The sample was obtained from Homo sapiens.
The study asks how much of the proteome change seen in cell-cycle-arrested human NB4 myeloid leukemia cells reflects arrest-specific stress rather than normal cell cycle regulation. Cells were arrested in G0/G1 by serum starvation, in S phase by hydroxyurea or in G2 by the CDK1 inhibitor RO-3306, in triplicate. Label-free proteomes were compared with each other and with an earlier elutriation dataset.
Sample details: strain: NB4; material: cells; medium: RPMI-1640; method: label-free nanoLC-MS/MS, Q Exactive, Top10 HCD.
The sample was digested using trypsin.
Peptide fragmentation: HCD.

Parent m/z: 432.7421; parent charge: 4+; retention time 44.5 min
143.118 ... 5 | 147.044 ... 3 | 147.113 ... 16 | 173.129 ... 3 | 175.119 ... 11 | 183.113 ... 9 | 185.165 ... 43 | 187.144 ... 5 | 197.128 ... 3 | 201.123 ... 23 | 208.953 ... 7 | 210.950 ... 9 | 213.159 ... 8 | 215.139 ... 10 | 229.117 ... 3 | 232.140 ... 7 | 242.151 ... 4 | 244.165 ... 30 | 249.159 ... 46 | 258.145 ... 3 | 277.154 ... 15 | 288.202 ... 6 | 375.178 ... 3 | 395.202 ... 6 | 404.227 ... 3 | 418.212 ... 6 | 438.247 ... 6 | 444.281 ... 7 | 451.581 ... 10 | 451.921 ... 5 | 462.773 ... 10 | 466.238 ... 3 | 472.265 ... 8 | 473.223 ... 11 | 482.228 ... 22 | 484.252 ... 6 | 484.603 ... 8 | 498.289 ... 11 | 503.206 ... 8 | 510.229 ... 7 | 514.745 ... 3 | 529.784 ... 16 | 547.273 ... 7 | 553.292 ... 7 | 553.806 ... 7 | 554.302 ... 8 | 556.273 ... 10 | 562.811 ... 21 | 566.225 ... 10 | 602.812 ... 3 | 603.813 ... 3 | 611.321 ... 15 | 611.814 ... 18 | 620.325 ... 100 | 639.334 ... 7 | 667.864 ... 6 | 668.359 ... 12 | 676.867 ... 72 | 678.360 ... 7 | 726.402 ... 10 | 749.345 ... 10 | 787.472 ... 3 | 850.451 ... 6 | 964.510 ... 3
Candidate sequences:
* YLVIDEAHRIKNEK (0.99)
Mods: none
Chemical formula: C77H126N22O23
Calculated mass: 1726.9366 Da
Explained intensity: 61%
Fragment ions: y(1) at 147.113 | int LV-CO at 185.165 | int ID-CO at 201.123 | int LV at 213.159 | int ID at 229.117 | a(2) at 249.159 | y(2)-H2O at 258.145 | b(2) at 277.154 | b(10)(3+) at 404.227 | y(11)(3+) at 451.581 | y(7)(2+) at 462.773 | y(12)(3+) at 484.603 | y(8)(2+) at 498.289 | y(9)-H2O(2+) at 553.806 | y(9)-NH3(2+) at 554.302 | y(9)(2+) at 562.811 | y(10)-H2O(2+) at 611.321 | y(10)-NH3(2+) at 611.814 | y(10)(2+) at 620.325 | y(11)-H2O(2+) at 667.864 | y(11)-NH3(2+) at 668.359 | y(11)(2+) at 676.867 | y(12)(2+) at 726.402 | y(6) at 787.472